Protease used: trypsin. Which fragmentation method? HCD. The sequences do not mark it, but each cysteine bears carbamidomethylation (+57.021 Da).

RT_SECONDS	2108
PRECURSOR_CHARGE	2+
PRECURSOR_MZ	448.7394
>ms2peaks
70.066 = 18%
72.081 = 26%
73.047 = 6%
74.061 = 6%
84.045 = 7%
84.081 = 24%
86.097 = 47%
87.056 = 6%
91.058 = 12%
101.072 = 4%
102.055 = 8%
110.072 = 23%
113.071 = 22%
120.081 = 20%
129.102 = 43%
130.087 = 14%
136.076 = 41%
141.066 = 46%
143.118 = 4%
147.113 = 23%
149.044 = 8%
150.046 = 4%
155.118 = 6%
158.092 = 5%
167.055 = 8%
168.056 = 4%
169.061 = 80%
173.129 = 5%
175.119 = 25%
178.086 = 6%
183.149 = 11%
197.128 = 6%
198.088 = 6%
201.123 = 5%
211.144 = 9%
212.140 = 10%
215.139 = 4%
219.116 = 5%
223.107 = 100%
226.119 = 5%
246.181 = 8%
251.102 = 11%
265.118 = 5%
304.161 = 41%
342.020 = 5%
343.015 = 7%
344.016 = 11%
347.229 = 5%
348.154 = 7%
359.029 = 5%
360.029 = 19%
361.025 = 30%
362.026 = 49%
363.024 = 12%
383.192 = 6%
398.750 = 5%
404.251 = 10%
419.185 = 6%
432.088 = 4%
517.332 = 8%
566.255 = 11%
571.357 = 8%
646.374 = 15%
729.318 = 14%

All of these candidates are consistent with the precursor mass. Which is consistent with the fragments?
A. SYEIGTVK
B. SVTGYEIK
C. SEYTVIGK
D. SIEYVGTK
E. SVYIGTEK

Chosen: A (SYEIGTVK). b and y ions matched: 7 for A, 1 for B, 2 for C, 3 for D and 1 for E.

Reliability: 0.99
What each peak is:
147.113,y1
246.181,y2
347.229,y3
404.251,y4
517.332,y5
646.374,y6
251.102,b2
129.102,y1-H2O
130.087,y1-NH3
223.107,a2
72.081,V immonium
74.061,T immonium
84.045,E-H2O immonium
84.081,K-NH3 immonium
86.097,L/I immonium
102.055,E immonium
136.076,Y immonium